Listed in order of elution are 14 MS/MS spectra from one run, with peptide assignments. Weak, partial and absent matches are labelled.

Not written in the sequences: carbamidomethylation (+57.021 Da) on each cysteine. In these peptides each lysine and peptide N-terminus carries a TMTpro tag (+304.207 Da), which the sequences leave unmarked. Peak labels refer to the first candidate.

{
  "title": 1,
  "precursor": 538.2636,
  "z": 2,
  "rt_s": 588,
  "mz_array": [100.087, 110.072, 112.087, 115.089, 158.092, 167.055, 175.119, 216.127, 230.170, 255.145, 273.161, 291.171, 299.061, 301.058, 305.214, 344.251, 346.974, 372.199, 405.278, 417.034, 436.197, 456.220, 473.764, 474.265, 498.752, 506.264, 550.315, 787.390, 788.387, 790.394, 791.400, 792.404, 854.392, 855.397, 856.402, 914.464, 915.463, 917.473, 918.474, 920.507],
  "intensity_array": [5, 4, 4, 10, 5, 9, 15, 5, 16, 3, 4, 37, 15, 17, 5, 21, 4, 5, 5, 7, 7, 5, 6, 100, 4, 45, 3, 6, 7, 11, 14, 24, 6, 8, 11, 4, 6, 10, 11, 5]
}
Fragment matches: {"y1 +R": 175.119, "b3 +GST": 550.315, "y1-NH3": 158.092, "p-CH4SO^2": 506.264, "imm. R-NH3": 112.087, "tag ion": 305.214}
Ranked matches:
1) GSTM(ox)GM(ox)R 0.90
Precursor mass error: +0.4 ppm

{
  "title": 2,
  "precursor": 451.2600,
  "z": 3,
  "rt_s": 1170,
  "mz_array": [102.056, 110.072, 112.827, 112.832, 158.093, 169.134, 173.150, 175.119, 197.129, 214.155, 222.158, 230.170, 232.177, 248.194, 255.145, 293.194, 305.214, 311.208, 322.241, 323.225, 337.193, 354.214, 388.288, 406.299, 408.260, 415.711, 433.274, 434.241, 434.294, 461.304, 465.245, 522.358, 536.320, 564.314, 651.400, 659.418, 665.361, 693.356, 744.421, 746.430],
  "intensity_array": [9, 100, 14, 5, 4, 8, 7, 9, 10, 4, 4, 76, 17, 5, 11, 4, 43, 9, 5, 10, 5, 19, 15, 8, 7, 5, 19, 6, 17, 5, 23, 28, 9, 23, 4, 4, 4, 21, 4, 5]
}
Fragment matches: {"y2 +AK": 522.358, "b5^2": 415.711, "y1-NH3": 434.294, "y4-NH3^2": 354.214, "imm. H": 110.072, "tag ion": 305.214}
Ranked matches:
1) HADMAAK 0.35

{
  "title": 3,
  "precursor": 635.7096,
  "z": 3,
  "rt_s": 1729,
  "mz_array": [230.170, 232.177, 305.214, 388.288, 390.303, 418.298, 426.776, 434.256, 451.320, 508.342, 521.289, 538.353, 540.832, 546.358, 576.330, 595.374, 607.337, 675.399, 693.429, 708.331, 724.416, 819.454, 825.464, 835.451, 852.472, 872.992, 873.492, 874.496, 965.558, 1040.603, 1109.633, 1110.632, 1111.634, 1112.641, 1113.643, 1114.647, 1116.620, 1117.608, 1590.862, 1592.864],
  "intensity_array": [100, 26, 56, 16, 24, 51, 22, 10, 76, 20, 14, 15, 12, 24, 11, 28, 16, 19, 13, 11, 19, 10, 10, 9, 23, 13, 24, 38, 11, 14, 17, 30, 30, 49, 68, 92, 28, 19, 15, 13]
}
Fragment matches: {"y1 +K": 451.320, "y2 +S": 538.353, "y5 +ASE": 825.464, "b2^2 +KD": 426.776, "b4^2 +VE": 540.832, "tag ion": 305.214}
Ranked matches:
1) KDVEASESK 0.90
Precursor mass error: +1.7 ppm

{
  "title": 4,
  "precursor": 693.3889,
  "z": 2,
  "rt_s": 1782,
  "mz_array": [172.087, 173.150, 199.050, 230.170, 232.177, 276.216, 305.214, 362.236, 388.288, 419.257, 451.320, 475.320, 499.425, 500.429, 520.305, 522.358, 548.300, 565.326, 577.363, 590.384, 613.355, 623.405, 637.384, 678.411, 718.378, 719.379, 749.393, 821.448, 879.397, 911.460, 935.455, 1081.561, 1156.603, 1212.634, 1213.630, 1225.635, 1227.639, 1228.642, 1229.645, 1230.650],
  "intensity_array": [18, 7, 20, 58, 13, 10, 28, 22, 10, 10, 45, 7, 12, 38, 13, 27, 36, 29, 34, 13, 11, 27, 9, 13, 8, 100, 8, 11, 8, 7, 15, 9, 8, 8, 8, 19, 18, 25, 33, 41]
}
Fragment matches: {"y1 +K": 451.320, "y3 +GE": 637.384, "y5 +CN": 911.460, "b1 +G": 362.236, "b2 +L": 475.320, "b4 +CN": 749.393, "b6 +GE": 935.455, "tag ion": 305.214}
Ranked matches:
1) GLCNGEK 0.90
Precursor mass error: +0.2 ppm

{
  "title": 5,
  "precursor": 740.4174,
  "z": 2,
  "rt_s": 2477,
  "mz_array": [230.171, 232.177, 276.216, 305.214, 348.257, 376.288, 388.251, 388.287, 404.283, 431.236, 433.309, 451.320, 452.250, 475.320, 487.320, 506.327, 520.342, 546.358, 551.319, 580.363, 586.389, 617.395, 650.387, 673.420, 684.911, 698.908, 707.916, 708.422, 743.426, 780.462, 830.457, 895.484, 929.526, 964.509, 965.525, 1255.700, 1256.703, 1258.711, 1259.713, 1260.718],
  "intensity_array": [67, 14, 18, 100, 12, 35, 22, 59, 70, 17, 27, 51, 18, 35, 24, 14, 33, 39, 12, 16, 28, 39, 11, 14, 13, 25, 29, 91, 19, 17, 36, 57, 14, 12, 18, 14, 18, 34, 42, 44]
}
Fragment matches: {"y1 +K": 451.320, "y2 +E": 580.363, "y3 +Y": 743.426, "y4 +S": 830.457, "y5 +V": 929.526, "b1 +M(ox)": 452.250, "b2 +V": 551.319, "b3 +V": 650.387, "y1-H2O": 433.309, "b2-CH4SO": 487.320, "b3-CH4SO": 586.389, "b4-CH4SO": 673.420, "b6-CH4SO": 965.525, "p-CH4SO^2": 708.422, "tag ion": 305.214}
Ranked matches:
1) M(ox)VVSYEK 0.90
Precursor mass error: -6.6 ppm

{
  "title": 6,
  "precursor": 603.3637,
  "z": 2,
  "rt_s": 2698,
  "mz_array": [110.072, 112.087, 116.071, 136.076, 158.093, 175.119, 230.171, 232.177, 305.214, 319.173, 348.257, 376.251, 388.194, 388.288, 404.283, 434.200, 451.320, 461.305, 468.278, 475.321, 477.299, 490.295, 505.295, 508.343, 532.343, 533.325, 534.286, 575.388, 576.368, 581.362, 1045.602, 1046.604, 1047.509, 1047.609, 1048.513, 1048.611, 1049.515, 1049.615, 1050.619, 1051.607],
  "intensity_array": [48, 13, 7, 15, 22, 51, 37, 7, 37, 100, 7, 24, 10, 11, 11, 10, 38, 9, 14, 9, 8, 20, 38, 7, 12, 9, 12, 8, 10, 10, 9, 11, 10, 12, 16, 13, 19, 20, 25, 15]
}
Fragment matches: {"y1 +R": 175.119, "b1 +V": 404.283, "b2 +E": 533.325, "y1-NH3": 158.093, "imm. R-NH3": 112.087, "tag ion": 305.214}
Ranked matches:
1) VEVTIAGGR 0.45
2) VEARITGR 0.25

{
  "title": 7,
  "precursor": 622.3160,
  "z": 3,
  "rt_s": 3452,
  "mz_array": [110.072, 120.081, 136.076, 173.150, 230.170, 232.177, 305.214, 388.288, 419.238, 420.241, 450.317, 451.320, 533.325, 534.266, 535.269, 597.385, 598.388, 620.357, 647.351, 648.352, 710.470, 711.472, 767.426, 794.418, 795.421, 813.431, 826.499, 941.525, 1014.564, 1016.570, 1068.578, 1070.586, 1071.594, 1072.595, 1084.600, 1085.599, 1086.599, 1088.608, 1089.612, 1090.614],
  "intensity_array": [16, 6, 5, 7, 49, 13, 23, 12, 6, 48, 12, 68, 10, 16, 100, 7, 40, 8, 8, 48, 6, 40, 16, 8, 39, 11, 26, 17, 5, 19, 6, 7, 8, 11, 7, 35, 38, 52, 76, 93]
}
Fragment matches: {"b1 +D": 420.241, "b2 +I": 533.325, "imm. H": 110.072, "imm. F": 120.081, "tag ion": 305.214}
Ranked matches:
1) DIHMDNFNVSVGGR 0.50
2) MPSSCGDIFDK 0.05

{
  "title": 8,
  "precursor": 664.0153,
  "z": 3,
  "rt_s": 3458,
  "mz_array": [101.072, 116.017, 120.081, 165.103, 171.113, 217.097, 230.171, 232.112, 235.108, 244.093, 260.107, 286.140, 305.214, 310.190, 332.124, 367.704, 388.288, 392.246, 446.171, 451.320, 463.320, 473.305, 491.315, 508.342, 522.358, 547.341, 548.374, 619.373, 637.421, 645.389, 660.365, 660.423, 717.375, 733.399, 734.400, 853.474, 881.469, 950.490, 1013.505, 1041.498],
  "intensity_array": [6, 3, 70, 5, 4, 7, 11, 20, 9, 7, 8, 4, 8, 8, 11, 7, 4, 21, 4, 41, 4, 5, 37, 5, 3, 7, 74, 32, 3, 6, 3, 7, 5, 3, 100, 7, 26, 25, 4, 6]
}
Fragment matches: {"y1 +K": 451.320, "y3 +SV": 637.421, "b2 +LE": 547.341, "b3 +I": 660.423, "tag ion": 305.214}
Ranked matches:
1) LEIM(ox)EPCCSVK 0.90
Precursor mass error: +0.5 ppm

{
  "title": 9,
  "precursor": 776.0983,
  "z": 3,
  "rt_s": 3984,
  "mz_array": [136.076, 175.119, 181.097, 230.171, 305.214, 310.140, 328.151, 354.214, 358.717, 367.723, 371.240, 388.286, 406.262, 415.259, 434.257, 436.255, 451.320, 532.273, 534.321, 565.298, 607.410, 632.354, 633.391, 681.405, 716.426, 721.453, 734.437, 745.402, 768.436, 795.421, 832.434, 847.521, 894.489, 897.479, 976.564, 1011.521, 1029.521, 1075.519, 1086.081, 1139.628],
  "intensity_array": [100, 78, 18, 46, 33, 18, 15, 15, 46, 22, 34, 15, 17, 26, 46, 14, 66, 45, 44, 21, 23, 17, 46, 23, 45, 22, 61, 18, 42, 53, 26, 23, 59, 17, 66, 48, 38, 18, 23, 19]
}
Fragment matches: {"y1 +K": 451.320, "y3 +GV": 607.410, "y4 +N": 721.453, "b1 +E": 434.257, "b3 +PT": 632.354, "b4 +Y": 795.421, "b5 +V": 894.489, "a1": 406.262, "internal-PTE-H2O": 310.140, "internal-PTE": 328.151, "imm. Y": 136.076, "tag ion": 305.214}
Ranked matches:
1) EPTYVPTEVGDINGVK 0.90
Precursor mass error: +0.8 ppm
Probable second peptide in the scan: TQVTIEYINESGAM(ox)VPVR, charge 3, m/z 776.41; its peaks: y1 175.119, y3 371.240, b2 534.321, b3 633.391, b4 734.437, y7 745.402, y8 832.434, b5 847.521, b6 976.564, y10 1075.519, b7 1139.628

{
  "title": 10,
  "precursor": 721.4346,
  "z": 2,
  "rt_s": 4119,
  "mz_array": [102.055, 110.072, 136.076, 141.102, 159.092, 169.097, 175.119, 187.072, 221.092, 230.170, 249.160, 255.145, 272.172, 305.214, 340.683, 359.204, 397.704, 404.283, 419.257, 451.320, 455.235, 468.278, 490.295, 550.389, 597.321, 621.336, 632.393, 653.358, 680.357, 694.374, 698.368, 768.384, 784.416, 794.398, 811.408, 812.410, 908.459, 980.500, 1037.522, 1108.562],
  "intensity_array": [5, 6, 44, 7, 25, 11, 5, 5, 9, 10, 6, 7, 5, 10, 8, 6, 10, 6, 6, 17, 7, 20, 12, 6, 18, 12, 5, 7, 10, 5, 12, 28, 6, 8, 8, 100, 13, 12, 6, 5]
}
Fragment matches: {"y1 +K": 451.320, "y2 +V": 550.389, "b1 +V": 404.283, "b3 +LD": 632.393, "y5-NH3": 908.459, "imm. E": 102.055, "tag ion": 305.214}
Ranked matches:
1) VLDEMVK 0.85
Precursor mass error: +2.7 ppm

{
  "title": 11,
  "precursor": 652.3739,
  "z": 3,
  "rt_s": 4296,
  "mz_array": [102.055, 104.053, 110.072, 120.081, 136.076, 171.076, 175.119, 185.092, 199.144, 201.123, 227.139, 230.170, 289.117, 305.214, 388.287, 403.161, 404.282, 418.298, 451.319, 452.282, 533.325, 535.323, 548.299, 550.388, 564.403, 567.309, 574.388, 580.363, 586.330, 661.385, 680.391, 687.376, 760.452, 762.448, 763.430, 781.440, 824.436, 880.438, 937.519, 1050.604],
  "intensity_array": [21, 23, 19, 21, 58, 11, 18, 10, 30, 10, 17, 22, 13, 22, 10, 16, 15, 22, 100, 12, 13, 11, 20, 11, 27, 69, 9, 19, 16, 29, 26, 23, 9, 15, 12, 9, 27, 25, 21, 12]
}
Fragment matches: {"y1 +K": 451.319, "y2 +I": 564.403, "b1 +V": 404.282, "b2 +M": 535.323, "imm. E": 102.055, "imm. M": 104.053, "tag ion": 305.214}
Ranked matches:
1) VMSNQEAVDLIK 0.90
Precursor mass error: -2.8 ppm
Probable second peptide in the scan: FDLTTSTSGDEVILHTGVAPSR, charge 4, m/z 652.59; its peaks: y1 175.119, b2 567.309, y6 586.330, b3 680.391, y7 687.376, b4 781.440, y8 824.436, y9 937.519, y10 1050.604

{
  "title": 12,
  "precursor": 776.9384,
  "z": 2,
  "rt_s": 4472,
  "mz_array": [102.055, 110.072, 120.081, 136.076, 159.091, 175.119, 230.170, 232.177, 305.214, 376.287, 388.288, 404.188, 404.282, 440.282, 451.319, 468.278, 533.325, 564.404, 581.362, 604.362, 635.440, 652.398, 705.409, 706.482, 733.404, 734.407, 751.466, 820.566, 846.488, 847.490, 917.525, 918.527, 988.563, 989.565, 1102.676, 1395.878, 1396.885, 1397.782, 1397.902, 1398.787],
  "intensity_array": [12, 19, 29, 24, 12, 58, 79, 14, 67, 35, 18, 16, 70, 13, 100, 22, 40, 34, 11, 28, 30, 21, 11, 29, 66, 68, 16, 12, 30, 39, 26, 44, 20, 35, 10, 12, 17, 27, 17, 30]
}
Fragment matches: {"y1 +R": 175.119, "y3 +ND": 404.188, "b1 +Y": 468.278, "b2 +L": 581.362, "b3 +A": 652.398, "b4 +V": 751.466, "a1": 440.282, "imm. E": 102.055, "imm. Y": 136.076, "tag ion": 305.214}
Ranked matches:
1) YLAVLGVENDR 0.90
Precursor mass error: +2.6 ppm

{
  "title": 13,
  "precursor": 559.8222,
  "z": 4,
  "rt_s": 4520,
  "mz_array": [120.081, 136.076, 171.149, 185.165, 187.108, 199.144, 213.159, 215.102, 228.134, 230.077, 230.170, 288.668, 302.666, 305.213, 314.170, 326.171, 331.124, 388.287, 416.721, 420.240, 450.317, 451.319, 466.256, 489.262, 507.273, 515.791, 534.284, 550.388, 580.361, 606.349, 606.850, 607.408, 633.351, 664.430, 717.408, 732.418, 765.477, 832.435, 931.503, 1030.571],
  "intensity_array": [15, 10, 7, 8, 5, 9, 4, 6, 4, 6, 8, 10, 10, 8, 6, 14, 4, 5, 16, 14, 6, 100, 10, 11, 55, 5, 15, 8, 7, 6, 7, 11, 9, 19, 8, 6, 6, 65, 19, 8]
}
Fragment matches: {"y1 +K": 451.319, "y2 +V": 550.388, "y3 +G": 607.408, "y4 +G": 664.430, "y5 +T": 765.477, "b1 +D": 420.240, "b2 +S": 507.273, "b4 +PL": 717.408, "b5 +D": 832.435, "b6 +V": 931.503, "b7 +V": 1030.571, "b2-H2O": 489.262, "internal-VV-CO": 171.149, "internal-VI-CO": 185.165, "internal-DV-CO": 187.108, "internal-VV": 199.144, "internal-VI": 213.159, "internal-DV": 215.102, "internal-IN": 228.134, "internal-ND": 230.077, "internal-DVV": 314.170, "internal-PLD": 326.171, "internal-NDT": 331.124, "tag ion": 305.213}
Ranked matches:
1) DSPLDVVVINDTGGVK 0.99
Precursor mass error: -0.5 ppm

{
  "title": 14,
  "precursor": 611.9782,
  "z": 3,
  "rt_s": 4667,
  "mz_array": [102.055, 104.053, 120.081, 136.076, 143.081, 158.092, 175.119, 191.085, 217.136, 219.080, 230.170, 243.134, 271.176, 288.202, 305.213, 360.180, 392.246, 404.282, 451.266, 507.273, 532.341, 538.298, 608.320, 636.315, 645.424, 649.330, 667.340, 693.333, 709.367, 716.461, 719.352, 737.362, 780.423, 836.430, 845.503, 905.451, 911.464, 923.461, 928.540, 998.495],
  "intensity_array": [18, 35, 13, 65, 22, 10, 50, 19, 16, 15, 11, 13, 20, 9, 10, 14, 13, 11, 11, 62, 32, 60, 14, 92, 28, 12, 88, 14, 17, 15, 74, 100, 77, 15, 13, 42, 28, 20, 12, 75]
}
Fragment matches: {"y1 +R": 175.119, "y2 +L": 288.202, "y3 +Y": 451.266, "y4 +S": 538.298, "y5 +E": 667.340, "y6 +I": 780.423, "y7 +M": 911.464, "y8 +S": 998.495, "b1 +S": 392.246, "b2 +D": 507.273, "b3 +E": 636.315, "b4 +T": 737.362, "b5 +V": 836.430, "b6 +S": 923.461, "y1-NH3": 158.092, "y2-NH3": 271.176, "y5-H2O": 649.330, "b4-H2O": 719.352, "b6-H2O": 905.451, "a3": 608.320, "a4": 709.367, "internal-SM-CO": 191.085, "internal-SM": 219.080, "internal-IE": 243.134, "imm. E": 102.055, "imm. M": 104.053, "imm. Y": 136.076, "tag ion": 305.213}
Ranked matches:
1) SDETVSMIESYLR 0.99
Precursor mass error: -1.3 ppm

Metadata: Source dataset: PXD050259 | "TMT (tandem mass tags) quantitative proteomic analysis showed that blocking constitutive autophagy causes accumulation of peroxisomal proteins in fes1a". Biological source: Arabidopsis thaliana. The study asks how autophagy contributes to acquired thermotolerance in Arabidopsis lacking the HSP70 co-chaperone FES1a. atg7 and atg7 fes1a seedlings were heat-acclimated, exposed to lethal heat stress and allowed to recover for 24 h, with unstressed seedlings as controls, in three biological replicates. Proteomes were compared by TMT quantitative proteomics. Recorded for this sample: material: seedlings; medium: MS solid medium. The protease here was trypsin. MS/MS on Q Exactive HF, fragmentation by HCD.